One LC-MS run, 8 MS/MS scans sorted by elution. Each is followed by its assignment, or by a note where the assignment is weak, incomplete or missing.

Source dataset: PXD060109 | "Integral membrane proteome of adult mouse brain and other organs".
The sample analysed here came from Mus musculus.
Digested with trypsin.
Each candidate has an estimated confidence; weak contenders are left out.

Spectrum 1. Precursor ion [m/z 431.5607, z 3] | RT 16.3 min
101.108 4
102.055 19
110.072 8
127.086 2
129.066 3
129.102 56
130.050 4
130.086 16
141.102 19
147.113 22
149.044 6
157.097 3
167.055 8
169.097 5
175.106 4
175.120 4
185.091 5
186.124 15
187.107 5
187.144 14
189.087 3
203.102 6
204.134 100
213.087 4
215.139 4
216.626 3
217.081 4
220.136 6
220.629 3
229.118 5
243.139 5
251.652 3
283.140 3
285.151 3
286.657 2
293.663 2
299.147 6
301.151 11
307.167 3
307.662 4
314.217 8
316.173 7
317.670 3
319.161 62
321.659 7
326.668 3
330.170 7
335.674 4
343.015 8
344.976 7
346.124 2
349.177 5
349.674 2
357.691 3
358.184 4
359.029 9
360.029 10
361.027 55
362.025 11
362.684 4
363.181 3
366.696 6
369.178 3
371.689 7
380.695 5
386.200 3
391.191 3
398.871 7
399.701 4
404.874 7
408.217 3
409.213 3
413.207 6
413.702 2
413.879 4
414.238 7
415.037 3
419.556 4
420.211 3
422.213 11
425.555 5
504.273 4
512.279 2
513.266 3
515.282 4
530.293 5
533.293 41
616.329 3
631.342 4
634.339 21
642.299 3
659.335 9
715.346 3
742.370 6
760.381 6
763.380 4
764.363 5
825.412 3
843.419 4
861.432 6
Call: (+57.02)-KKSEETTIDGK
Reliability: 0.55
Other possibilities: K(+57.02)KSEETTIDGK (0.15)
Matched peaks, assuming the first: 101.108 imm(K), 102.055 imm(E), 129.102 y1-H2O, 130.086 y1-NH3, 147.113 y1, 175.106 TT-CO internal, 185.091 TT-H2O internal, 186.124 b1, 187.107 y2-NH3, 187.144 TI-CO internal, 189.087 SE-CO internal, 203.102 TT internal, 204.134 y2, 215.139 TI internal, 216.626 y4++, 217.081 SE internal, 229.118 ID internal, 301.151 y3-H2O, 314.217 b2, 317.670 y6++, 319.161 y3, 321.659 b5-NH3++, 330.170 b5++, 346.124 SEE internal, 371.689 b6-H2O++, 380.695 b6++, 414.238 y4-H2O, 422.213 b7-H2O++, 425.555 p-H2O+++, 512.279 b4-H2O, 513.266 b4-NH3, 515.282 y5-H2O, 530.293 b4, 533.293 y5, 616.329 y6-H2O, 631.342 a5, 634.339 y6, 659.335 b5, 742.370 b6-H2O, 760.381 b6, 763.380 y7, 843.419 b7-H2O, 861.432 b7

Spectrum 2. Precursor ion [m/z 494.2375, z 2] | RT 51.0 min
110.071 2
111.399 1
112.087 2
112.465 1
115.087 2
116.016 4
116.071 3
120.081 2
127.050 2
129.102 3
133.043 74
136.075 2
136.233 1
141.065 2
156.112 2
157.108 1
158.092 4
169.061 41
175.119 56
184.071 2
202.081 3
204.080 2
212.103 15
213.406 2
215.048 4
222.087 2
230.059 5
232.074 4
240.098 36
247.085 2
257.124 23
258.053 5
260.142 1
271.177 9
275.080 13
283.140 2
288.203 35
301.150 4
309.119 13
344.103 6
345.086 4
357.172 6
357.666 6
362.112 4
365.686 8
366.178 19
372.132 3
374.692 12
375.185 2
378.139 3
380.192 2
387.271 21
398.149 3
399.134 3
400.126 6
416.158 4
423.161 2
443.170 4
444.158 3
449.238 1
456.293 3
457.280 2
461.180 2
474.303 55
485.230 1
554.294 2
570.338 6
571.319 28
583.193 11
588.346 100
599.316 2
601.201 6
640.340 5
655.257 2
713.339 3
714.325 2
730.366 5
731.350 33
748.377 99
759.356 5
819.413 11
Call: AN(-17.03)AC(+57.02)NSVIR
Reliability: 0.75
Other possibilities: -
Matched peaks: 112.087 imm(R-NH3), 133.043 imm(C(cam)), 141.065 a2, 157.108 y1-H2O, 158.092 y1-NH3, 169.061 b2, 175.119 y1, 184.071 NS-H2O internal, 202.081 NS internal, 204.080 AC(+57.02)-CO internal, 212.103 a3, 222.087 b3-H2O, 232.074 AC(+57.02) internal, 240.098 b3, 247.085 C(+57.02)N-CO internal, 271.177 y2-NH3, 275.080 C(+57.02)N internal, 283.140 NSV-H2O internal, 288.203 y2, 301.150 NSV internal, 344.103 C(+57.02)NS-H2O internal, 362.112 C(+57.02)NS internal, 365.686 y6-H2O++, 366.178 y6-NH3++, 372.132 a4, 374.692 y6++, 387.271 y3, 400.126 b4, 456.293 y4-H2O, 457.280 y4-NH3, 461.180 C(+57.02)NSV internal, 474.303 y4, 485.230 p-H2O++, 570.338 y5-H2O, 571.319 y5-NH3, 583.193 b6-H2O, 588.346 y5, 601.201 b6, 730.366 y6-H2O, 731.350 y6-NH3, 748.377 y6, 819.413 y7

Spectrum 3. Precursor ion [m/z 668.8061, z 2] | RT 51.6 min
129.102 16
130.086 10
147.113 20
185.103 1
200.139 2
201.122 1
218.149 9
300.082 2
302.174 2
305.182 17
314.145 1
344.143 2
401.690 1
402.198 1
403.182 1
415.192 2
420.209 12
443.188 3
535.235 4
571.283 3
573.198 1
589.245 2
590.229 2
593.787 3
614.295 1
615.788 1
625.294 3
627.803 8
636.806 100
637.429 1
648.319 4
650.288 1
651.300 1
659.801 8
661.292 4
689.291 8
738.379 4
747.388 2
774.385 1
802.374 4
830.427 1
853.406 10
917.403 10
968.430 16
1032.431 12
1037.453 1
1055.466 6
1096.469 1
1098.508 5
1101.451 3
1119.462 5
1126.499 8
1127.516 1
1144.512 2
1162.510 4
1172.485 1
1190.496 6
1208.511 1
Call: (+27.99)-REEM(+15.99)VLDDSAK
Reliability: 0.85
Other possibilities: -
Matched peaks: 129.102 y1-H2O, 130.086 y1-NH3, 147.113 y1, 185.103 b1, 200.139 y2-H2O, 201.122 y2-NH3, 218.149 y2, 305.182 y3, 314.145 b2, 344.143 LDD internal, 401.690 b6++, 402.198 y4-H2O, 403.182 y4-NH3, 415.192 a3, 420.209 y4, 443.188 b3, 535.235 y5, 573.198 b4-NH3, 590.229 b4, 625.294 b5-CH4SO, 636.806 p-CH4SO++, 648.319 y6, 659.801 p-H2O++, 661.292 a5, 689.291 b5, 738.379 b6-CH4SO, 747.388 y7, 774.385 a6, 802.374 b6, 830.427 y8-CH4SO, 853.406 b7-CH4SO, 917.403 b7, 968.430 b8-CH4SO, 1032.431 b8, 1055.466 b9-CH4SO, 1101.451 b9-H2O, 1119.462 b9, 1126.499 b10-CH4SO, 1162.510 a10, 1172.485 b10-H2O, 1190.496 b10

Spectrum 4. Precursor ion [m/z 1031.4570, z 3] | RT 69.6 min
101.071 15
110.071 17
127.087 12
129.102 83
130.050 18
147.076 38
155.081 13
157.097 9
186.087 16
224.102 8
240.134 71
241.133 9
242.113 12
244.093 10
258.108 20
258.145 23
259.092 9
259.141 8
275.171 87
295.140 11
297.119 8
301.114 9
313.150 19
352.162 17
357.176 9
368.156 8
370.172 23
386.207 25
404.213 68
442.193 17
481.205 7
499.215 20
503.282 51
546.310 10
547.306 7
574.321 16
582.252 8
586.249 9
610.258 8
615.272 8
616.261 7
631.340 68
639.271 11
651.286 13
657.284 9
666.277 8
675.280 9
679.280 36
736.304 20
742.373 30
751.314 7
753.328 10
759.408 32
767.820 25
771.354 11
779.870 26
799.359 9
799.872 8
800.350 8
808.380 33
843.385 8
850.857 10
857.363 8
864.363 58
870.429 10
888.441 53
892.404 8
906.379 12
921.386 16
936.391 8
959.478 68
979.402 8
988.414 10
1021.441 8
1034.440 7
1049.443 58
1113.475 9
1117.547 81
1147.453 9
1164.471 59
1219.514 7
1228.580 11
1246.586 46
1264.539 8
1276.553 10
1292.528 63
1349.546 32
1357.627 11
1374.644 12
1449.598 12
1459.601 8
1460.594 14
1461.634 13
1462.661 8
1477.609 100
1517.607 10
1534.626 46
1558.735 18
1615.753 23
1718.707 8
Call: (+27.99)-ETPWHGQGQDQGQGPSQESAAEQGAVEKQ
Reliability: 0.65
Other possibilities: ET(+27.99)PWHGQGQDQGQGPSQESAAEQGAVEKQ (0.25)
Matched peaks, assuming the first: 101.071 imm(Q), 110.071 imm(H), 127.087 GP-CO internal, 130.050 a1, 147.076 y1, 155.081 GP internal, 186.087 GQ internal, 224.102 GPS-H2O internal, 242.113 GPS internal, 244.093 QD internal, 258.108 QE internal, 258.145 y2-NH3, 259.092 b2, 275.171 y2, 295.140 PSQ-H2O internal, 301.114 GQD internal, 313.150 PSQ internal, 357.176 GAVE internal, 370.172 QGPS internal, 386.207 y3-H2O, 404.213 y3, 442.193 PSQE internal, 503.282 y4, 574.321 y5, 631.340 y6, 651.286 a5, 666.277 b12-H2O++, 675.280 b12++, 679.280 b5, 736.304 b6, 742.373 y7-NH3, 767.820 b14++, 771.354 y15-NH3++, 779.870 y15++, 799.872 y16-NH3++, 808.380 y16++, 850.857 b16-H2O++, 864.363 b7, 870.429 y8-H2O, 888.441 y8, 892.404 y18-NH3++, 921.386 b8, 959.478 y9, 979.402 b18-H2O++, 988.414 b18++, 1021.441 a9, 1049.443 b9, 1117.547 y11, 1147.453 b10-NH3, 1164.471 b10, 1228.580 y12-H2O, 1246.586 y12, 1264.539 a11, 1292.528 b11, 1349.546 b12, 1357.627 y13-NH3, 1374.644 y13, 1459.601 b13-H2O, 1460.594 b13-NH3, 1477.609 b13, 1517.607 b14-NH3, 1534.626 b14, 1558.735 y15, 1615.753 y16, 1718.707 b16

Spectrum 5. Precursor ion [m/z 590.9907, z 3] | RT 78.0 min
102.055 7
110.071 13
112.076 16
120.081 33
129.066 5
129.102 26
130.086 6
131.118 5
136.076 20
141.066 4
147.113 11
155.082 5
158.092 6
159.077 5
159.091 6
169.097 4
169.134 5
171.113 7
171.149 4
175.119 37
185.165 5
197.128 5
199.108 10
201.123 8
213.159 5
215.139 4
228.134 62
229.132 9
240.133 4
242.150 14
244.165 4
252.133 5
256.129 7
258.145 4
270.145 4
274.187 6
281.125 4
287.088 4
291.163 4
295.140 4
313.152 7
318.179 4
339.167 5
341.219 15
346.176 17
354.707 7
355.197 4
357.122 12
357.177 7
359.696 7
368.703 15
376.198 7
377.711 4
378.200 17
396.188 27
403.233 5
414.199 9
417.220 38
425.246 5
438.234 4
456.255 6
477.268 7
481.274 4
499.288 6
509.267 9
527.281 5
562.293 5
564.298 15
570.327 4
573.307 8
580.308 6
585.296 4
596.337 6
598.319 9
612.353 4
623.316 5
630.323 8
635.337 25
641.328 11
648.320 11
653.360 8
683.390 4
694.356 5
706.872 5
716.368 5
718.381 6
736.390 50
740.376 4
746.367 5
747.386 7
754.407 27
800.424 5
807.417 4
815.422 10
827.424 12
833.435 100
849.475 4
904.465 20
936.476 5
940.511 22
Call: (+27.99)-AKIPGTGTLAPTASVSGSK
Reliability: 0.80
Other possibilities: AK(+27.99)IPGTGTLAPTASVSGSK (0.05)
Matched peaks, assuming the first: 129.102 y1-H2O, 130.086 y1-NH3, 141.066 GT-H2O internal, 147.113 y1, 155.082 PG internal, 159.077 GT internal, 169.097 AP internal, 171.113 b3++, 197.128 TL-H2O internal, 199.108 PT internal, 215.139 TL internal, 228.134 b2, 240.133 ASV-H2O internal, 252.133 APT-H2O internal, 256.129 PGT internal, 258.145 ASV internal, 270.145 APT internal, 291.163 y3, 313.152 PGTG internal, 318.179 b7-H2O++, 341.219 b3, 357.177 PTAS internal, 359.696 y8-H2O++, 377.711 b8++, 378.200 y4, 414.199 PGTGT internal, 417.220 y9++, 425.246 b9-H2O++, 477.268 y5, 527.281 PGTGTL internal, 564.298 y6, 596.337 b6, 630.323 y14-NH3++, 635.337 y7, 653.360 b7, 706.872 y16-H2O++, 718.381 y8-H2O, 736.390 y8, 754.407 b8, 815.422 y9-H2O, 833.435 y9, 849.475 b9-H2O, 904.465 y10

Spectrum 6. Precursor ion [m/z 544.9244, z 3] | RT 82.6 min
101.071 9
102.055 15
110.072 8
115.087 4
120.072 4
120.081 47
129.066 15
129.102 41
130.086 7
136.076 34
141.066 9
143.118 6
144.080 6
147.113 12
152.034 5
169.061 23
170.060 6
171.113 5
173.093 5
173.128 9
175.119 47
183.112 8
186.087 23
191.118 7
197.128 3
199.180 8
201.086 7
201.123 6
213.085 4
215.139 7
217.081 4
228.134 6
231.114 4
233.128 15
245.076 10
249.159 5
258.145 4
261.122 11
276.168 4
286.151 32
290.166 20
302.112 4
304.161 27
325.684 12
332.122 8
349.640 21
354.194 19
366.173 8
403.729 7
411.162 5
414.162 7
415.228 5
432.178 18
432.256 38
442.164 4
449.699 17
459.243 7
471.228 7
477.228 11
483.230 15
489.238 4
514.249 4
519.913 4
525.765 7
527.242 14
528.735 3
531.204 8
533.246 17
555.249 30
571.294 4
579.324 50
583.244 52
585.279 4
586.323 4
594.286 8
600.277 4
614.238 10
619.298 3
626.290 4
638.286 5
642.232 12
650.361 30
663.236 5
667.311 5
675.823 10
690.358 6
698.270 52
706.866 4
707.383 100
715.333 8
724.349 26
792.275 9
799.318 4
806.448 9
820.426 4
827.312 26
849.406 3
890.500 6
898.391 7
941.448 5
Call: unknown

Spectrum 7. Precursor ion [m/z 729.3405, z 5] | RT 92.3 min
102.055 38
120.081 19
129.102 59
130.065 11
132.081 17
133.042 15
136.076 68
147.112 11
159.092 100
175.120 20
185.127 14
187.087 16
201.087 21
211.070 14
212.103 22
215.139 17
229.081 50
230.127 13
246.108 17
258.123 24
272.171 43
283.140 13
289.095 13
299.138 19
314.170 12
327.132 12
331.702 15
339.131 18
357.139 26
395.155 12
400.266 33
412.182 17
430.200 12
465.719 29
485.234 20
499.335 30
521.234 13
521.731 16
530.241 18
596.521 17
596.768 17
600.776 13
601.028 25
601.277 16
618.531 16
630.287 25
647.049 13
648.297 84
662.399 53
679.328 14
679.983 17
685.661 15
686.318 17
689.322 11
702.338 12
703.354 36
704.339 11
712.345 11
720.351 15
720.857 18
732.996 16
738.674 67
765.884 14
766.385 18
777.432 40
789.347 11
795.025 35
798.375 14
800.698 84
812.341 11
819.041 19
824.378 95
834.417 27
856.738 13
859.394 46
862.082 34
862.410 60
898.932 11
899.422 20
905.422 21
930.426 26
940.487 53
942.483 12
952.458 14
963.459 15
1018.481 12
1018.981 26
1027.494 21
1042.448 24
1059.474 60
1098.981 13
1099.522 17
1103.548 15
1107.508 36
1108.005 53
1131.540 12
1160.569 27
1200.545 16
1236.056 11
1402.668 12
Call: (+27.99)-EAQKYPNAELAWC(+57.02)QEEHKNQGYYDYVKPR
Reliability: 0.85
Other possibilities: -
Matched peaks: 102.055 imm(E), 133.042 imm(C(cam)), 136.076 imm(Y), 159.092 imm(W), 175.120 y1, 185.127 LA internal, 201.087 a2, 211.070 b2-H2O, 212.103 PN internal, 229.081 b2, 230.127 AW-CO internal, 258.123 AW internal, 272.171 y2, 283.140 PNA internal, 289.095 C(+57.02)Q internal, 299.138 YY-CO internal, 314.170 y7+++, 327.132 YY internal, 331.702 y5++, 339.131 b3-H2O, 357.139 b3, 400.266 y3, 412.182 PNAE internal, 430.200 b7++, 465.719 b8++, 485.234 b4, 499.335 y4, 521.234 b9-H2O++, 521.731 b9-NH3++, 530.241 b9++, 630.287 b5-H2O, 648.297 b5, 662.399 y5, 738.674 y17+++, 765.884 y12++, 766.385 y12++ isotope, 777.432 y6, 800.698 y18+++, 824.378 y19+++, 834.417 y13++, 859.394 b7, 862.082 y20+++, 862.410 y20+++ isotope, 898.932 y14++, 930.426 b8, 940.487 y7, 963.459 y15++, 1018.481 y16-H2O++, 1018.981 y16-NH3++, 1027.494 y16++, 1042.448 b9-NH3, 1059.474 b9, 1098.981 y17-NH3++, 1103.548 y8, 1107.508 y17++, 1108.005 y17++ isotope, 1160.569 y9, 1200.545 y18++, 1236.056 y19++, 1402.668 y11

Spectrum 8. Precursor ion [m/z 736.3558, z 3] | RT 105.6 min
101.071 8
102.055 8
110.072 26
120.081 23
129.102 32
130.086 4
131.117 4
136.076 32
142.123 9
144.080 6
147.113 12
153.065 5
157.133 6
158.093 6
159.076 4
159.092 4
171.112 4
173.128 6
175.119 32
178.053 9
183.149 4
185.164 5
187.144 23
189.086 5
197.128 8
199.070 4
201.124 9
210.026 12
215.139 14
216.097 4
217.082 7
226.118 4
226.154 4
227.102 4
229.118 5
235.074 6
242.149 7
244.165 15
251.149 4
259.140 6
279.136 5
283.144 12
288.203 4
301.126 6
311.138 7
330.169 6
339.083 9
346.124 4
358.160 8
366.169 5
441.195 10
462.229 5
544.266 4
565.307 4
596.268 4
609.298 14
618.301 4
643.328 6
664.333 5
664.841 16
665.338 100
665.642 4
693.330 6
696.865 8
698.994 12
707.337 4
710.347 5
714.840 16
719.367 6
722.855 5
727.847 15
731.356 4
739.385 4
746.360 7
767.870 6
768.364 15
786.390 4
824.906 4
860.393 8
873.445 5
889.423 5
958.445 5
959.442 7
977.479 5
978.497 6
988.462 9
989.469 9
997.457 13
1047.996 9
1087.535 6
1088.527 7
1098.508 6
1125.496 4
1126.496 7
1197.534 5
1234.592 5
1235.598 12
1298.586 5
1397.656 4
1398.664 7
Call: ITSEELHYFVQNHFTS(+27.99)AR
Reliability: 0.55
Other possibilities: ITSEELHYFVQNHFT(+27.99)SAR (0.30)
Matched peaks, assuming the first: 101.071 imm(Q), 102.055 imm(E), 110.072 imm(H), 120.081 imm(F), 136.076 imm(Y), 158.093 y1-NH3, 175.119 y1, 187.144 a2, 197.128 b2-H2O, 215.139 b2, 346.124 SEE internal, 462.229 y4, 544.266 y9++, 609.298 y5, 665.338 b11-H2O++, 731.356 b12++, 746.360 y6, 767.870 y12++, 860.393 y7, 988.462 y8, 989.469 y8 isotope, 1087.535 y9, 1234.592 y10, 1397.656 y11